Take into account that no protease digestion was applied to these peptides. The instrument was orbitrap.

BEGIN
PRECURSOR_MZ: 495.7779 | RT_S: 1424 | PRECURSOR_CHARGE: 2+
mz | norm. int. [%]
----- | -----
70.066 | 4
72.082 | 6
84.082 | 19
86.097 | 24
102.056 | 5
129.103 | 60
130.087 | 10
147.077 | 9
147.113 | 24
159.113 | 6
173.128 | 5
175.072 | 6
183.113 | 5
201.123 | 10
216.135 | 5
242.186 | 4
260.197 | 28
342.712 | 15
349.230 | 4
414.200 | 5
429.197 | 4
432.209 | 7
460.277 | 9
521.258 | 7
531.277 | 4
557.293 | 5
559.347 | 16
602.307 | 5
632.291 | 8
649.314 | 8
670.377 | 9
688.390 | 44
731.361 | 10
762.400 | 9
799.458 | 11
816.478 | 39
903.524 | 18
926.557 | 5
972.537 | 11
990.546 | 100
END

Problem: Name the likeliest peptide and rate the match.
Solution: SSKEVAELK (confidence 99%)

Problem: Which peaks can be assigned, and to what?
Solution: 72.082 (immonium V), 84.082 (immonium K-NH3), 86.097 (immonium L/I), 102.056 (immonium E), 129.103 (y1-H2O), 130.087 (y1-NH3), 147.077 (a2), 147.113 (y1), 175.072 (b2), 216.135 (internal SK), 242.186 (y2-H2O), 260.197 (y2), 414.200 (b4-H2O), 429.197 (internal EVAE), 432.209 (b4), 460.277 (y4), 531.277 (b5), 559.347 (y5), 670.377 (y6-H2O), 688.390 (y6), 731.361 (b7), 799.458 (y7-NH3), 816.478 (y7), 903.524 (y8), 990.546 (precursor)

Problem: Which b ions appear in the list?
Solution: b2, b4, b5 and b7.